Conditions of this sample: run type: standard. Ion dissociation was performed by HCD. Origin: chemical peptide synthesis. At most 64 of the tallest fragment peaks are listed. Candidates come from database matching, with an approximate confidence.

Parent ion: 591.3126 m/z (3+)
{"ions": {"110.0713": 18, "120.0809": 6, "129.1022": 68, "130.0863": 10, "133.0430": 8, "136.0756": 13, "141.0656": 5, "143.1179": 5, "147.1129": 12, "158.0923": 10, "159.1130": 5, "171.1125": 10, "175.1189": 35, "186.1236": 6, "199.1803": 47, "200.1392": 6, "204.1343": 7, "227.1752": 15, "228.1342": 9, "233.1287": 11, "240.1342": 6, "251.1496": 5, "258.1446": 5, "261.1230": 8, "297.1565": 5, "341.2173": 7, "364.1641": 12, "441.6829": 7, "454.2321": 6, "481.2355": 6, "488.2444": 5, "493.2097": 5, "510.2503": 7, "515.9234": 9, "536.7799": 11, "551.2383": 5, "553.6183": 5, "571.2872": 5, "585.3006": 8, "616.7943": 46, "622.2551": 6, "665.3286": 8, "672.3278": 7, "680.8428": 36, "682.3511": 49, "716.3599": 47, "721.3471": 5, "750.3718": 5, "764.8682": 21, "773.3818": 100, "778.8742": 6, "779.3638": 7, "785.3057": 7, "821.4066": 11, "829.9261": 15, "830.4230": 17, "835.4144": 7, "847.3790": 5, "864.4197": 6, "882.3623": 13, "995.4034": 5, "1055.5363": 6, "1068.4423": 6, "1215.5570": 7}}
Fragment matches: y_1 (175.1189), y_4 (488.2444), y_5 (585.3006), y_6 (682.3511), y_9(2+) (536.7799), y_10(2+) (616.7943), y_11(2+) (680.8428), y_12(2+) (716.3599), y_13(2+) (773.3818), y_13(3+) (515.9234), y_14(2+) (829.9261), y_14(3+) (553.6183), b_2 (227.1752), b_3 (341.2173), y_1-17 (158.0923), y_6-17 (665.3286), y_10-17 (1215.5570), y_11-17(2+) (672.3278), y_13-17(2+) (764.8682), y_14-17(2+) (821.4066), a_2 (199.1803), int. AK (200.1392), int. LN (228.1342), int. C(cam)AYR (551.2383), Imm-C(cam) (133.0430), Imm-Y (136.0756), y_14(2+)+i (830.4230)
Sequence: LLNAKC(cam)AYRPPPSER, 99%
Modified residues: carbamidomethylation on C6
Calculated mass: 1770.9199 Da
Precursor mass error: -2.2 ppm
Intensity explained: 63%
Cleavages seen: 10 of 14
Measured neutral mass: 1770.916 Da
Residues the ladder does not order: A7-R9, P12-E14